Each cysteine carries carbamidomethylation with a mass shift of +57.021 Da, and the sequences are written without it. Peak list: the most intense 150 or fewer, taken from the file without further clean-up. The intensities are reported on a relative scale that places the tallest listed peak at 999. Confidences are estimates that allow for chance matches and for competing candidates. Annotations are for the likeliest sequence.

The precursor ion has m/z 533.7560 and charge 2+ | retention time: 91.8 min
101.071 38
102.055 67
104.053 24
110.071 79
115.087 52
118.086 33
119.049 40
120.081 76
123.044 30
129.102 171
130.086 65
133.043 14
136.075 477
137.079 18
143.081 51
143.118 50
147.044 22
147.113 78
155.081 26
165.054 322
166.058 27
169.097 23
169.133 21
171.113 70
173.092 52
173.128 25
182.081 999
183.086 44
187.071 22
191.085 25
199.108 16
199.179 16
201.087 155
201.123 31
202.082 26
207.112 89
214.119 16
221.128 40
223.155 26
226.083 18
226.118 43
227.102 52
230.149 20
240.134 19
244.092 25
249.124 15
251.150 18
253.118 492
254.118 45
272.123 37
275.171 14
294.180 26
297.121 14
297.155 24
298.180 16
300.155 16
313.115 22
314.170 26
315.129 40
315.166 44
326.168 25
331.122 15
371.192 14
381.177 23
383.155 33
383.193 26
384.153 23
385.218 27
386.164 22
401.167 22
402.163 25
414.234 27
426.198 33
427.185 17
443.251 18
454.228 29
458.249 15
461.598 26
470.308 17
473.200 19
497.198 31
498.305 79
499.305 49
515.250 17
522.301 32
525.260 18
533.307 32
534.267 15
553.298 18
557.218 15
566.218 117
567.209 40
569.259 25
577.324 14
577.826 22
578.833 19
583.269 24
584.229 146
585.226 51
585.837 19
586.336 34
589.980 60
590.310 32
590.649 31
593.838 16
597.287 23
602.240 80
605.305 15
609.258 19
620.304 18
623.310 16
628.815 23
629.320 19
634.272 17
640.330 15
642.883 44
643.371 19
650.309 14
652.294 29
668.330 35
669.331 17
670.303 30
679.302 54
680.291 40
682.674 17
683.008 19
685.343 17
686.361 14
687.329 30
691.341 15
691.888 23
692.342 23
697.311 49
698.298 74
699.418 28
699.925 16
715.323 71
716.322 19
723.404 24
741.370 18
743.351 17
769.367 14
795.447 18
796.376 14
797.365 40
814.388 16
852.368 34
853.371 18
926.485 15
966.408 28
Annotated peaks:
y1 +Y: 182.08
y2 +A: 253.12
b2 +EA: 201.09
b3 +A: 272.12
b4 +E: 401.17
b6 +NS: 602.24
b7 +L: 715.32
b8 +V: 814.39
b4-H2O: 383.16
b5-H2O: 497.20
b6-H2O: 584.23
b7-H2O: 697.31
b7-NH3: 698.30
b8-H2O: 796.38
b8-NH3: 797.37
a1: 102.06
a2: 173.09
a7: 687.33
int AA-CO: 115.09
int AA: 143.08
int VA-CO: 143.12
int VA: 171.11
int SL-CO: 173.13
int SL: 201.12
int NS: 202.08
int EN-H2O: 226.08
int EN: 244.09
int AEN-H2O: 297.12
int NSL-H2O: 297.16
int ENS-H2O: 313.12
int AEN: 315.13
int NSL: 315.17
int ENS: 331.12
int AAEN: 386.16
int AENS: 402.16
int NSLV: 414.23
Imm-Y: 136.08
Imm-Y isotope: 137.08
y1 isotope: 183.09
b7 isotope: 716.32
Suggested sequence: EAAENSLVAY
Probability: 99%
Calculated mass: 1065.4979 Da
Error: -0.4 ppm
Matched intensity: 50%
Backbone bonds with an ion: 7 of 9
Termini: one end was not made by the enzyme

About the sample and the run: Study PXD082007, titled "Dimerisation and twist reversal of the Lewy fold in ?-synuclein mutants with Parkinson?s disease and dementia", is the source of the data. Derived from Homo sapiens. Conditions of this sample: material: brain; extract: sarkosyl-insoluble fraction; method: label-free LC-MS/MS, Q Exactive Plus. Peptides were generated by digestion with trypsin. Note that fragmentation was by HCD.